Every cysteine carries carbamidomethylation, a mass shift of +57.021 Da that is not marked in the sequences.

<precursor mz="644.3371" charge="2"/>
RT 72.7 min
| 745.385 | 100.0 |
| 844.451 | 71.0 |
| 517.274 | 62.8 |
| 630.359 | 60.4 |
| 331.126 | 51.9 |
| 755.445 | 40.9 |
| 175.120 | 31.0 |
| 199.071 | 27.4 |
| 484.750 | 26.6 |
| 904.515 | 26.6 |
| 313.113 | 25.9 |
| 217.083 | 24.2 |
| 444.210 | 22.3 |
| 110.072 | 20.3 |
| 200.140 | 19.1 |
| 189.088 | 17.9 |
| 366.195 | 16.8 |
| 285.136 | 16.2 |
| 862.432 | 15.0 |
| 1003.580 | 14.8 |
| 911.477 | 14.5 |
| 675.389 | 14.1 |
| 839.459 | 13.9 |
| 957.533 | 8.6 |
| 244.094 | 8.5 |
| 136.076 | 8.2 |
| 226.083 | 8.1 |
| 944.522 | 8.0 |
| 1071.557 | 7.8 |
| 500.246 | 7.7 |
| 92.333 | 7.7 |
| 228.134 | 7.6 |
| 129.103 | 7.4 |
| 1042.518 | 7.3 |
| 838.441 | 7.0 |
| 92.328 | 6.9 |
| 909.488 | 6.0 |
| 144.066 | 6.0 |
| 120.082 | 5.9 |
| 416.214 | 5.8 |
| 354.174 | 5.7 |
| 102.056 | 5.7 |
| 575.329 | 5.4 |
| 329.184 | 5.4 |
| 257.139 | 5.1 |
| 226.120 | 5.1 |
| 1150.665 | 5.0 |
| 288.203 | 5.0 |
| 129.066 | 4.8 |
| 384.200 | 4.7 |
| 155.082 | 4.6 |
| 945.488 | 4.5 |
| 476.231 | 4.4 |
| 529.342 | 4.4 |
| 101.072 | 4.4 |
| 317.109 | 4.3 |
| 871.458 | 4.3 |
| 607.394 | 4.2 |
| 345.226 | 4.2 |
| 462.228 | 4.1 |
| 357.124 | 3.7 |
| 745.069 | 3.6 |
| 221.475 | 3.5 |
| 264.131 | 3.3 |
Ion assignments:
y1 +R	175.120
y5	517.274
y6 +I	630.359
y7 +D	745.385
y8 +V	844.451
y9 +L	957.533
b2 +DT	217.083
b3 +N	331.126
b4 +L	444.210
y5-NH3	500.246
b2-H2O	199.071
b3-H2O	313.113
a2	189.088
a4	416.214
int. NL-CO	200.140
int. NL	228.134
int. TNL	329.184
Proposed sequence: DTNLVDIPASSR [99%]
Molecular formula: C53H90N16O21 | Monoisotopic mass: 1286.6466 Da | Bonds covered: 7 of 11 | Protein: B- and T-lymphocyte attenuator (Btla, Q7TSA3) | Position in protein: 221-232

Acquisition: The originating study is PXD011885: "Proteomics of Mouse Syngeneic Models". The biological source of the sample is Mus musculus. The sample: strain: EL4; tumor type: T cell lymphoma; extract: membrane-enriched fraction. Protease used: trypsin. Instrument: Q Exactive (fragmentation by HCD).